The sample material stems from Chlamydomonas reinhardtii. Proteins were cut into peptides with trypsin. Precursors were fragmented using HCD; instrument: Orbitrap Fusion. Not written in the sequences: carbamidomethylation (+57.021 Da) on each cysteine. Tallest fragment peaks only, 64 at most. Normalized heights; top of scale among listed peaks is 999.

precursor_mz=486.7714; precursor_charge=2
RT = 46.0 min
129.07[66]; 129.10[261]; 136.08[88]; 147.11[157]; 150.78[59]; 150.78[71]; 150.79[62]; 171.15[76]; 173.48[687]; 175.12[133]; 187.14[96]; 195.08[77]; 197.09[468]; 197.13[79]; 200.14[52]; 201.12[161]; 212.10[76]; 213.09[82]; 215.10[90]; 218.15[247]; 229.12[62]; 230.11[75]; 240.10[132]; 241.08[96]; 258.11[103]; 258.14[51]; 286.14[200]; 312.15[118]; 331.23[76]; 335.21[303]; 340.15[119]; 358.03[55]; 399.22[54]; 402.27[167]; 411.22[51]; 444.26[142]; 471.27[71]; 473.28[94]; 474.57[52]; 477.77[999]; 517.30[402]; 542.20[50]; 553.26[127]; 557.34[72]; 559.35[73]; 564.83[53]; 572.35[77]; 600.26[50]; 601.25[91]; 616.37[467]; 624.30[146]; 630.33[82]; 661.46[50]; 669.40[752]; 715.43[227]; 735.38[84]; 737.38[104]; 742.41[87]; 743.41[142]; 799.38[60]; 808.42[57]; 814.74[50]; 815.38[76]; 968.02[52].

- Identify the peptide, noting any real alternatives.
  QEVVDAIAK (secure, 99%)

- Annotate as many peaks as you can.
  129.10 -> y1-H2O; 147.11 -> y1; 200.14 -> y2-H2O; 201.12 -> y2-NH3; 215.10 -> internal-VD; 218.15 -> y2; 229.12 -> internal-EV; 230.11 -> a2; 240.10 -> b2-H2O; 241.08 -> b2-NH3; 258.11 -> b2; 286.14 -> internal-VDA; 331.23 -> y3; 340.15 -> b3-NH3; 399.22 -> internal-VDAI; 402.27 -> y4; 477.77 -> precursor-H2O 2+; 517.30 -> y5; 553.26 -> b5-H2O; 616.37 -> y6; 624.30 -> b6-H2O; 715.43 -> y7; 737.38 -> b7-H2O; 808.42 -> b8-H2O

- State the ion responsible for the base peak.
  The peak at m/z 477.77 comes from precursor-H2O 2+, that is, the whole peptide after loss of water.

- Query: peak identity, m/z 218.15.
  The m/z 218.15 peak is y2, meaning the last 2 residues (AK), charge 1+.

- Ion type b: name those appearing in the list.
  b2.

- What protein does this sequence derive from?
  Phosphoribosylaminoimidazole-succinocarboxamide synthase, chloroplastic (CHLRE_03g202113v5, A8JBQ5), residues 49 to 57.